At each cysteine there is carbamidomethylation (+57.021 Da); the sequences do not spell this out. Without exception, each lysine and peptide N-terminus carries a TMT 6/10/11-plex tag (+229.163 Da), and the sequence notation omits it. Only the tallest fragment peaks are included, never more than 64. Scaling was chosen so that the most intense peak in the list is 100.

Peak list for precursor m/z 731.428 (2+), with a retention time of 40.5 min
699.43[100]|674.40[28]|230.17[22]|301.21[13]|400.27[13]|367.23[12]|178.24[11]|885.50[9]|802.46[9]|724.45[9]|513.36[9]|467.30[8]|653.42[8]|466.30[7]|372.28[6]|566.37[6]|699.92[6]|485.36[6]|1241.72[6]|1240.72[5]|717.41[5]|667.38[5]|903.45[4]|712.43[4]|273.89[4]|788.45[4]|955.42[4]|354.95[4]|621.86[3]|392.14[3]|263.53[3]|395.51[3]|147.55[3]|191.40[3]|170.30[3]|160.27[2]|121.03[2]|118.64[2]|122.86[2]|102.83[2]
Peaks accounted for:
- y5+, 674.40
- y7+, 802.46
- b1+, 301.21
- b2+, 400.27
- b3+, 513.36
- b5+, 717.41
- b6+, 788.45
- b7+, 885.50
- b5-CH4SO+, 653.42
- b6-CH4SO+, 724.45
- a2+, 372.28
- a3+, 485.36
- precursor-CH4SO++, 699.43
- cleaved tag, 230.17
Sequence: AVIM(ox)GAPGSGK
ID confidence: 0.99
Close rivals: -
Modified residues: oxidation on M4; Elemental formula: C58[13C]8H114N14[15N]2O18S; Bond coverage: 7 of 10; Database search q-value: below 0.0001; Protein match: GTP:AMP phosphotransferase AK3, mitochondrial (AK3, A0ABI7WSE2); Species: Felis catus; Neutral mass: 1460.841 Da; Order not shown by the fragments: G8-K11

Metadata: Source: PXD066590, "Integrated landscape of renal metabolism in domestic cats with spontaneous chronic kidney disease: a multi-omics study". organism=Felis catus. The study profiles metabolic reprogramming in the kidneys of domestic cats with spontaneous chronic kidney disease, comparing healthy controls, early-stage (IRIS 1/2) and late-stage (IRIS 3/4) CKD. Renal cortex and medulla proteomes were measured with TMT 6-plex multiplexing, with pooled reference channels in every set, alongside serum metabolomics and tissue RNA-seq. Sample details: material: kidney cortex. Digestion: trypsin. The instrument in this experiment was Orbitrap Fusion Lumos.